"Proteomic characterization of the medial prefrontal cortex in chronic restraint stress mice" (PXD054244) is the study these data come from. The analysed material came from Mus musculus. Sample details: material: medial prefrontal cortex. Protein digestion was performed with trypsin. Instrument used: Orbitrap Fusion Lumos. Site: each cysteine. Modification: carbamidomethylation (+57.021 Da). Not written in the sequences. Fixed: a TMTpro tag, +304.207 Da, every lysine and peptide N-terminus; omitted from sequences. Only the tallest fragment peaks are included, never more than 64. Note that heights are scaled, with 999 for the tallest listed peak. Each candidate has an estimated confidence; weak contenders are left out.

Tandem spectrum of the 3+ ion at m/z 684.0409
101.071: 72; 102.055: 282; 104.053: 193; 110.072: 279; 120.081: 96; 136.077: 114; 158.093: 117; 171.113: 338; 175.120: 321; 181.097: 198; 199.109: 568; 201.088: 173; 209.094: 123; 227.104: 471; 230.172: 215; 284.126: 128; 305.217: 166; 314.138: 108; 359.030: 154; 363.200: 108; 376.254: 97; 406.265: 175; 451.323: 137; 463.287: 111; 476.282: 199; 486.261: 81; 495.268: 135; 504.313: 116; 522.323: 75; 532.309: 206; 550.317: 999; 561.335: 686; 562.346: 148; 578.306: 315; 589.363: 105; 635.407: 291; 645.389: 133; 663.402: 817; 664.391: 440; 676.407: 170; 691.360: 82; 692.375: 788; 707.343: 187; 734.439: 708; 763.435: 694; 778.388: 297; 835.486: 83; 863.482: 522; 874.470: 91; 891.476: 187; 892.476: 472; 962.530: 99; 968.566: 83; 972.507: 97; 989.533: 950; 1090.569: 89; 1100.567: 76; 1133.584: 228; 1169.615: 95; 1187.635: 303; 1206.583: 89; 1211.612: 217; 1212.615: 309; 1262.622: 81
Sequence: TGSIAEPTPESSILSTR (0.99)
Elemental formula: C81[13C]7H149N21[15N]2O32
Monoisotopic mass: 2049.0915 Da
Precursor error: +4.6 ppm
Matched intensity: 64%
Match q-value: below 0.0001
From protein: Calmin (Clmn, Q8C5W0)
Position in protein: 395-411
Species: Mus musculus
Observed mass: 2049.101 Da
Order not fixed by the main ion series: S15-T16
Interpreted peaks: b3 (550.317), y9 (989.533), b4 (663.402), b5 (734.439), y7 (763.435), int(PT) (199.109), b6 (863.482), y8 (892.476), int(EP) (227.104), int(PT-CO) (171.113), y1 (175.120), y11 (1187.635), a4 (635.407), immonium E (102.055), b3-H2O (532.309), y4 (476.282), int(PT-H2O) (181.097), b1 (406.265), int(AE) (201.088), y6 (676.407), tag ion (305.217), y9++ (495.268), b4-H2O (645.389), int(EP-H2O) (209.094), y1-NH3 (158.093), b2 (463.287), int(PES) (314.138), y3 (363.200), y5 (589.363), y9-NH3 (972.507), y11-H2O (1169.615), y8-H2O (874.470), y10 (1090.569), a6 (835.486), y9-H2O++ (486.261), a3 (522.323)
Likely also present: AQGMPEGGGALAEGFQAR, 3+, precursor 684.35. Ions: b2 (504.313), b3 (561.335), y5 (578.306), b4 (692.375), y7 (778.388), y8 (891.476), y13 (1262.622)